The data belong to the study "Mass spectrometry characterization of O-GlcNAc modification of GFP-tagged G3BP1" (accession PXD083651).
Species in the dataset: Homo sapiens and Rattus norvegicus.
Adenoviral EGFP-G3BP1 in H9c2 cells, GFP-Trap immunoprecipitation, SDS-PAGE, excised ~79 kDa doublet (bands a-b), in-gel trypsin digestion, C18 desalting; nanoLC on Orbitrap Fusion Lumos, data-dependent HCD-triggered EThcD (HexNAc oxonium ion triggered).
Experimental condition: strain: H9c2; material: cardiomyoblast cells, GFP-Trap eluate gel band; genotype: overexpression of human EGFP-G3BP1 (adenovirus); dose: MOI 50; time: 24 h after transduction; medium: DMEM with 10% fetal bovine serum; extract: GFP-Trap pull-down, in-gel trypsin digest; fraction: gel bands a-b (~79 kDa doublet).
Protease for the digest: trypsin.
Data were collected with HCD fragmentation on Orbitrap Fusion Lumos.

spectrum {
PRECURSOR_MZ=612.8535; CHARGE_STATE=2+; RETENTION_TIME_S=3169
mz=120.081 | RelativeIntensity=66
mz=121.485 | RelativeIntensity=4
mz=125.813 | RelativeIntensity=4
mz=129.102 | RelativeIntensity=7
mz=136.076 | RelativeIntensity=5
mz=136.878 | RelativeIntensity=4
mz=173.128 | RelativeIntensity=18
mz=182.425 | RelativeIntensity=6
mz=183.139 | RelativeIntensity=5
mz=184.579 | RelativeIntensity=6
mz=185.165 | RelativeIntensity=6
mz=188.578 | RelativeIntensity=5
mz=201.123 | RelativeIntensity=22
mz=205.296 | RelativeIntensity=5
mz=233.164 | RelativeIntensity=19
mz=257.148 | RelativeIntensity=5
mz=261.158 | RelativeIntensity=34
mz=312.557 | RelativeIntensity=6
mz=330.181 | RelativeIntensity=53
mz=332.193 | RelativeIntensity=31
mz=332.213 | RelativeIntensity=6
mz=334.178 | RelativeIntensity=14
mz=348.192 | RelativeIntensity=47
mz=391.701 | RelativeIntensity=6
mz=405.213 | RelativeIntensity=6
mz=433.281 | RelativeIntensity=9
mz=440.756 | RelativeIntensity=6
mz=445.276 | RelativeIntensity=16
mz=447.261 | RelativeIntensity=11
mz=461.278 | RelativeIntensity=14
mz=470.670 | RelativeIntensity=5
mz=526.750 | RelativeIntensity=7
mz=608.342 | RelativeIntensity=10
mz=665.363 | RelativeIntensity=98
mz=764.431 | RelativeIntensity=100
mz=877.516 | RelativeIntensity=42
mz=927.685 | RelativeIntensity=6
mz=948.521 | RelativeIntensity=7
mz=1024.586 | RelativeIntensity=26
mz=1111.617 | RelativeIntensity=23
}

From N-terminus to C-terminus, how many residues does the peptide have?
Residue count: 11.

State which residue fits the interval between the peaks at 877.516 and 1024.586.
Taking the difference yields 147.070, in agreement with phenylalanine (F), residue mass 147.068.

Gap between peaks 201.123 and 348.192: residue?
The spacing of 147.069 matches phenylalanine (F), whose residue mass is 147.068.

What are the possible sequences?
LSFLVGYIANK
Match confidence: very strong, 99%
Also possible: -

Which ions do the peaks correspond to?
- 120.081: F immonium
- 129.102: y1-H2O+
- 136.076: Y immonium
- 173.128: a2+
- 201.123: b2+
- 261.158: y2+
- 330.181: b3-H2O+
- 332.193: y3+
- 334.178: GYI internal
- 348.192: b3+
- 405.213: GYIA internal
- 433.281: a4+
- 445.276: y4+
- 447.261: SFLV internal
- 461.278: b4+
- 608.342: y5+
- 665.363: y6+
- 764.431: y7+
- 877.516: y8+
- 1024.586: y9+
- 1111.617: y10+

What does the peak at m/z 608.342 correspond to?
Peak at m/z 608.342, assigned y5+: the last 5 residues (YIANK), charge 1+.